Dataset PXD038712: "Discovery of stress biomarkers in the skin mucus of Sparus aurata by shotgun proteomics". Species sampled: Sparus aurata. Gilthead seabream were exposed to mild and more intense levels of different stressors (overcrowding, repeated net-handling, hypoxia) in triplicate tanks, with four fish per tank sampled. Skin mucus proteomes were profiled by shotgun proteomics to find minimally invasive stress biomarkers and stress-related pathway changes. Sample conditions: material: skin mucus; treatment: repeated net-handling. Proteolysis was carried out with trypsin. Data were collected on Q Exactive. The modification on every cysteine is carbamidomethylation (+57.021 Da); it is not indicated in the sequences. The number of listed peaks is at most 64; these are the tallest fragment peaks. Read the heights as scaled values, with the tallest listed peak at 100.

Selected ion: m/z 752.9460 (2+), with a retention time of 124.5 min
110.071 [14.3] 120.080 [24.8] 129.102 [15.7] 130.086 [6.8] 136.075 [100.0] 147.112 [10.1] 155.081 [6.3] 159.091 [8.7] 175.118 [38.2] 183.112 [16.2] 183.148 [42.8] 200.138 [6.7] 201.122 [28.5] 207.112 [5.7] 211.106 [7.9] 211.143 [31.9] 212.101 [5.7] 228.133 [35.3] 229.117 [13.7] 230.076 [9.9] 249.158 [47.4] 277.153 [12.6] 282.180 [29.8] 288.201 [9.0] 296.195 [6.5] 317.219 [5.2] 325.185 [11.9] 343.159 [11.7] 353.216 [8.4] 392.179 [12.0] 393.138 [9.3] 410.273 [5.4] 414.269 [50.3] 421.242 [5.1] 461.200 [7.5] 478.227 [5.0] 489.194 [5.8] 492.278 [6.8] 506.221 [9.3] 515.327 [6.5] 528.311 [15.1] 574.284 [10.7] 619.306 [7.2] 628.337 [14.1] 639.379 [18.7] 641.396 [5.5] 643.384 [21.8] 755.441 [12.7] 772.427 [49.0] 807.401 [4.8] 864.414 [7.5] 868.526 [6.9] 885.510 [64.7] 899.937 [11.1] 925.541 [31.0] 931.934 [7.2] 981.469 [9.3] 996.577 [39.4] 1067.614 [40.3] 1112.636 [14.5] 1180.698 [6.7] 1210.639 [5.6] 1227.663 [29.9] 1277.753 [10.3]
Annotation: 147.112 y1 +K | 317.219 y3 +GL | 414.269 y4 +P | 528.311 y5 +N | 641.396 y6 +L | 755.441 y7 +N | 868.526 y8 +L | 925.541 y9 +G | 996.577 y10 +A | 1067.614 y11 +A | 1180.698 y12 +L | 1277.753 y13 +P | 639.379 y13 2+ | 228.133 b2 +LN | 325.185 b3 +P | 129.102 y1-H2O | 130.086 y1-NH3 | 211.106 b2-NH3 | 421.242 b4-NH3 | 492.278 b5-NH3 | 200.138 a2 | 282.180 PLA internal | 353.216 PLAA internal
Matches: {"LNPLAAGLNLNPGLK": "firm"}
Calculated monoisotopic mass: 1503.8773 Da | Precursor error: +0.1 ppm | Explained intensity: 34% | Cleavages seen: 12 of 14 | Precursor neutral mass: 1503.877 Da | Order taken from the database: L1-N2, G13-L14